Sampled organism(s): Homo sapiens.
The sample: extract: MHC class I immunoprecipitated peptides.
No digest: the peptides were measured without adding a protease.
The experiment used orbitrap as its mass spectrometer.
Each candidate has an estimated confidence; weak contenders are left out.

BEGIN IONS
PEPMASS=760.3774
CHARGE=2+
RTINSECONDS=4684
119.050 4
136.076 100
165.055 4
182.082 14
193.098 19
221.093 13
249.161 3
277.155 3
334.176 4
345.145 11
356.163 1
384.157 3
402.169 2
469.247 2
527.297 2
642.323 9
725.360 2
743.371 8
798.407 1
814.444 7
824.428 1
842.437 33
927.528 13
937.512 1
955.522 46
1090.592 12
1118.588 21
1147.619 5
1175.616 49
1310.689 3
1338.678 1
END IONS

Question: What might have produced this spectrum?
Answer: RQIEDTVLYGYY - 99%

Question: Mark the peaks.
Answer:
| m/z | ion |
|---|---|
| 136.076 | imm. Y |
| 182.082 | y(1) |
| 193.098 | internal YG-CO |
| 221.093 | internal YG |
| 249.161 | internal LY-CO |
| 277.155 | internal LY |
| 334.176 | internal LYG |
| 345.145 | y(2) |
| 384.157 | y(3)-H2O |
| 402.169 | y(3) |
| 527.297 | b(4) |
| 642.323 | b(5) |
| 725.360 | b(6)-H2O |
| 743.371 | b(6) |
| 814.444 | a(7) |
| 824.428 | b(7)-H2O |
| 842.437 | b(7) |
| 927.528 | a(8) |
| 937.512 | b(8)-H2O |
| 955.522 | b(8) |
| 1090.592 | a(9) |
| 1118.588 | b(9) |
| 1147.619 | a(10) |
| 1175.616 | b(10) |
| 1338.678 | b(11) |

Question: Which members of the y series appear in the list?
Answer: y1, y2 and y3.

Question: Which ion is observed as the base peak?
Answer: The peak at m/z 136.076 is assigned to imm. Y, which represents the immonium ion of tyrosine.

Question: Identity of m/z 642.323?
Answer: For m/z 642.323, the assignment is b(5): the first 5 residues (RQIED), charge 1+.